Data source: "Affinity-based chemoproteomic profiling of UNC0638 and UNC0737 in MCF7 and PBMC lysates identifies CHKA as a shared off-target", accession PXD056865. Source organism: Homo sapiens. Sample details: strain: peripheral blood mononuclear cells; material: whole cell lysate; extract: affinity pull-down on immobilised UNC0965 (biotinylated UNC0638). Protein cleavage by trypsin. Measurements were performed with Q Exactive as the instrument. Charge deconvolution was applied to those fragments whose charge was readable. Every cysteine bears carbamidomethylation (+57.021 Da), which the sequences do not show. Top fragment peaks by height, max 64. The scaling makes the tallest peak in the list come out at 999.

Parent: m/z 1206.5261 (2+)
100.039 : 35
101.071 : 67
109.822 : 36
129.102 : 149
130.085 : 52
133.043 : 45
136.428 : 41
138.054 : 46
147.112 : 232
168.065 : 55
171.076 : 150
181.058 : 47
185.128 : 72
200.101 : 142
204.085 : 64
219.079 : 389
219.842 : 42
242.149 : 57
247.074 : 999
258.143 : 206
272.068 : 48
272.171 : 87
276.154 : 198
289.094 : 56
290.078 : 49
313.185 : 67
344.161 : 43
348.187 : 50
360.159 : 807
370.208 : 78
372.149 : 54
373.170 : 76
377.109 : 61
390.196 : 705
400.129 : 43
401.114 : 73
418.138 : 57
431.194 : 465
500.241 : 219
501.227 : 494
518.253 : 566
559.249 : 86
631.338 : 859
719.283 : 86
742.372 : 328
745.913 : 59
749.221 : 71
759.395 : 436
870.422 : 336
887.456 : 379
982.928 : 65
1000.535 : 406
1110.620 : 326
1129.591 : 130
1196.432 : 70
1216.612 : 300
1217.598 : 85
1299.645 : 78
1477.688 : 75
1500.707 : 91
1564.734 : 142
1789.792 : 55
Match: DMLAQCESNM[Oxidation]SELQQLQNEK - 0.99
Modified residues: oxidation on M10
Precursor error: -1.1 ppm
Intensity explained: 87%
Measured neutral mass: 2411.038 Da
Residues whose order the peaks leave open: D1-M2, N9-M10
Ions assigned:
100.039 : 35 <unknown>
101.071 : 67 <Q immonium>
109.822 : 36 <unknown>
129.102 : 149 <y1-H2O>
130.085 : 52 <y1-NH3>
133.043 : 45 <C(cam) immonium>
136.428 : 41 <unknown>
138.054 : 46 <unknown>
147.112 : 232 <y1>
168.065 : 55 <unknown>
171.076 : 150 <unknown>
181.058 : 47 <unknown>
185.128 : 72 <internal-LA>
200.101 : 142 <internal-AQ>
204.085 : 64 <unknown>
219.079 : 389 <a2>
219.842 : 42 <unknown>
242.149 : 57 <internal-LQ>
247.074 : 999 <b2>
258.143 : 206 <y2-H2O>
272.068 : 48 <internal-CE-H2O>
272.171 : 87 <unknown>
276.154 : 198 <y2>
289.094 : 56 <internal-QC>
290.078 : 49 <internal-CE>
313.185 : 67 <internal-LAQ>
344.161 : 43 <unknown>
348.187 : 50 <unknown>
360.159 : 807 <b3>
370.208 : 78 <internal-LQQ>
372.149 : 54 <internal-QNE>
373.170 : 76 <y3-NH3>
377.109 : 61 <internal-CES>
390.196 : 705 <y3>
400.129 : 43 <internal-QCE-H2O>
401.114 : 73 <unknown>
418.138 : 57 <internal-QCE>
431.194 : 465 <b4>
500.241 : 219 <y4-H2O>
501.227 : 494 <y4-NH3>
518.253 : 566 <y4>
559.249 : 86 <b5>
631.338 : 859 <y5>
719.283 : 86 <b6>
742.372 : 328 <y6-NH3>
745.913 : 59 <unknown>
749.221 : 71 <unknown>
759.395 : 436 <y6>
870.422 : 336 <y7-NH3>
887.456 : 379 <y7>
982.928 : 65 <unknown>
1000.535 : 406 <y8>
1110.620 : 326 <unknown>
1129.591 : 130 <y9>
1196.432 : 70 <b10>
1216.612 : 300 <y10>
1217.598 : 85 <unknown>
1299.645 : 78 <y11-CH4SO>
1477.688 : 75 <y12>
1500.707 : 91 <unknown>
1564.734 : 142 <y13>
1789.792 : 55 <y15-CH4SO>